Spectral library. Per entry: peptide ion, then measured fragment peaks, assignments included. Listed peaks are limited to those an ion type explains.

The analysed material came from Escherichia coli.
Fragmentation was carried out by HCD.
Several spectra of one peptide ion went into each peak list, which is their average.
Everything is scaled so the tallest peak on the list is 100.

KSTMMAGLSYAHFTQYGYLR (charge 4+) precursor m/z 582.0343
175.119/43 y1,
209.104/26 internal AH,
285.134/22 internal HF,
288.203/19 y2,
345.157/22 b7-H2O(2+),
372.168/14 internal YAH,
448.223/44 b4,
451.267/20 y3,
459.198/23 internal SYAH,
508.289/92 y4,
579.265/46 b5,
592.797/53 y9(2+),
628.315/23 y10(2+),
671.354/73 y5,
707.318/85 b7,
709.846/19 y11(2+),
753.361/71 y12(2+),
799.411/24 y6,
820.403/19 b8,
838.413/28 y14(2+),
900.458/79 y7,
1047.527/100 y8,
1184.587/34 y9,
1255.625/17 y10
How sure: high